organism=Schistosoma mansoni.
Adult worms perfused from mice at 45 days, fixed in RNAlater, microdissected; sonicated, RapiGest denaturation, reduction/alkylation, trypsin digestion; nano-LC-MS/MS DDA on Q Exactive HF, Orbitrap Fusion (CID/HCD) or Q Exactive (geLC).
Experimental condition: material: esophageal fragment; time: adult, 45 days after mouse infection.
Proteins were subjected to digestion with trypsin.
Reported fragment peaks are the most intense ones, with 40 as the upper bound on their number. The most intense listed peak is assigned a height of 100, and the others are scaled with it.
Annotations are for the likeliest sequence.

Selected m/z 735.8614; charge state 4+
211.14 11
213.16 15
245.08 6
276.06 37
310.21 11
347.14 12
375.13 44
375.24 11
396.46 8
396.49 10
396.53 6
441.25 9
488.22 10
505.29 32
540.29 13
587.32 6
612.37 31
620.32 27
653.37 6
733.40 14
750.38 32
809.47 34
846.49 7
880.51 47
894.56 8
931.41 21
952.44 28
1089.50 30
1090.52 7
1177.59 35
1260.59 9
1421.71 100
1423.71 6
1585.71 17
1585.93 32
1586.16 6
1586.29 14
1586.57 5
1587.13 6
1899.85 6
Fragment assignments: 505.29 y4 | 620.32 y5 +D | 733.40 y6 +L | 846.49 y7 +L | 1177.59 y10 +SED | 1421.71 y12 +PF | 213.16 b2 +IV | 488.22 b4 +C(cam)D | 347.14 int(QAM(ox)) | 375.13 int(VC(cam)D)
Proposed sequence: IVC(cam)DVIQAM(ox)EDTKPFSEDLLDAMKR
Estimated confidence: 90%
Precursor error: +2.9 ppm
Bonds covered: 8 of 24
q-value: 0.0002
Precursor neutral mass: 2939.416 Da
Order taken from the database: I1-V2, C3-D4, V5-K13, P14-F15, S16-D18, A22-R25